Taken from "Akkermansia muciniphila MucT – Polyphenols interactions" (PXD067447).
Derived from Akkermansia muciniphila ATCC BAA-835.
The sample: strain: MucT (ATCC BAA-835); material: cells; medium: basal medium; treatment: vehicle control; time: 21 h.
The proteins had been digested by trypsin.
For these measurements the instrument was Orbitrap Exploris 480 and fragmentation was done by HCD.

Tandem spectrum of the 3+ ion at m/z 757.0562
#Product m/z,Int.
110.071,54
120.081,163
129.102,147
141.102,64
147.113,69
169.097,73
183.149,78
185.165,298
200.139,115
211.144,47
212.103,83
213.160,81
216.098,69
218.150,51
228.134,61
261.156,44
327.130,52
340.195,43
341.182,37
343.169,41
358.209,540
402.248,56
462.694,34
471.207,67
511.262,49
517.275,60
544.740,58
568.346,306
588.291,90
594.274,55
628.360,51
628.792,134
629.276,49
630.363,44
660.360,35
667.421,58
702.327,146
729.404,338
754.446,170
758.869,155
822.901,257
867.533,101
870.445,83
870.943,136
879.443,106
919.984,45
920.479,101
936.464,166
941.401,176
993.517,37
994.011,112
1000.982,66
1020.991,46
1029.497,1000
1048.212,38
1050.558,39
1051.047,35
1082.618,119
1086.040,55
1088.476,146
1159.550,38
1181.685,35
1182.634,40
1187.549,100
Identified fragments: 147.113 = y1 | 261.156 = y2 | 358.209 = y3 | 568.346 = y5 | 667.421 = y6 | 754.446 = y7 | 867.533 = y8 | 1082.618 = y10 | 1181.685 = y11 | 343.169 = b3 | 511.262 = b5 | 941.401 = b9 | 471.207 = b9(2+) | 1088.476 = b10 | 544.740 = b10(2+) | 1187.549 = b11 | 594.274 = b11(2+) | 129.102 = y1-18 | 340.195 = y3-18 | 341.182 = y3-17 | 870.943 = y16-18(2+) | 212.103 = b4-17(2+) | 462.694 = b9-17(2+) | 628.792 = b12-18(2+) | 629.276 = b12-17(2+) | 1159.550 = a11 | 120.081 = imm F
Leading candidate: GREPASNNDFVSQLSVPIPNK [0.99]
Modified residues: none
Cleavages seen: 12 of 20
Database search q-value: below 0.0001
Source protein: Uncharacterized protein (Amuc_1663, B2UM37)
Protein positions: 60-80
Precursor neutral mass: 2268.147 Da
Residues the ladder does not order: G1-E3, P4-A5, S6-D9, S12-Q13, P17-I18